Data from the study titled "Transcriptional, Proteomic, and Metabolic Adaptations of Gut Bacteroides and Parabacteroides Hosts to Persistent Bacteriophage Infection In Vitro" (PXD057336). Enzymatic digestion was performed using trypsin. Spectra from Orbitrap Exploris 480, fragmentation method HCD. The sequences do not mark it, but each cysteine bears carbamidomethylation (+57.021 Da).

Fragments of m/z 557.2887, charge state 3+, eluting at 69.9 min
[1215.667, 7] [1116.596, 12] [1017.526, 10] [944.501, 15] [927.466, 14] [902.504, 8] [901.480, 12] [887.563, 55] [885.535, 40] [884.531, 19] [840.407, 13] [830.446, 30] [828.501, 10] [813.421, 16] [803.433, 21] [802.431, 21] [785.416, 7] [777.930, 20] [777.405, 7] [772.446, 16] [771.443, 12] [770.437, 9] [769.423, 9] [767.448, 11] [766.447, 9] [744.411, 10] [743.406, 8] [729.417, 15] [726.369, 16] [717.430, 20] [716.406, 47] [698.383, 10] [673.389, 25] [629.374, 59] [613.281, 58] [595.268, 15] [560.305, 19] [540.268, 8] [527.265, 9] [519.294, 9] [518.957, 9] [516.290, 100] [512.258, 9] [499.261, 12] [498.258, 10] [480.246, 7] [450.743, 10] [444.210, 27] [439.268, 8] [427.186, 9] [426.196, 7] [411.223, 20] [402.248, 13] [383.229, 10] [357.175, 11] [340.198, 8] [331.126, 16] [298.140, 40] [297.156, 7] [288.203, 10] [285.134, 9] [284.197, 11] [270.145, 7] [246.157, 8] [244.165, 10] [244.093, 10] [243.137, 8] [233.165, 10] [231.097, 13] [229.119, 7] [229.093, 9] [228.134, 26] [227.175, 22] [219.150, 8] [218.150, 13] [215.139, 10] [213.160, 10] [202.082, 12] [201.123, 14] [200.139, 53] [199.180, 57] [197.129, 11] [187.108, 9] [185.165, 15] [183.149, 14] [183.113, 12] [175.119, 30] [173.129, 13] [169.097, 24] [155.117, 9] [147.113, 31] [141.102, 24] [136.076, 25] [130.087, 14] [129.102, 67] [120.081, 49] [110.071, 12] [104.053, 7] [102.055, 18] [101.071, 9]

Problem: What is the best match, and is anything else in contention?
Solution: PAEISDLNNSINNLR
Confidence: 99%

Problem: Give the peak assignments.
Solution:
Imm-E	102.06
a2+	141.10
b2+	169.10
y1+	175.12
a3+	270.15
y2+	288.20
b3+	298.14
a4+	383.23
y3+	402.25
b4+	411.22
b5-H2O+	480.25
b5+	498.26
y4-NH3+	499.26
y4+	516.29
b6-H2O+	595.27
b6+	613.28
y5+	629.37
y6+	716.41
b7+	726.37
y7-NH3+	813.42
y7+	830.45
b8+	840.41
y8-NH3+	927.47
y8+	944.50

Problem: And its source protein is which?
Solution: OmpA family protein (DW712_22640, A0A414KZZ4, Bacteroides intestinalis), residues 212 to 226 (shared; other genes: 3).

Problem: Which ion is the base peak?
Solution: You are looking at y4+ at m/z 516.290, which corresponds to the last 4 residues (NNLR), charge 1+.

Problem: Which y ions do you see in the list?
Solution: y1, y2, y3, y4, y5, y6, y7 and y8.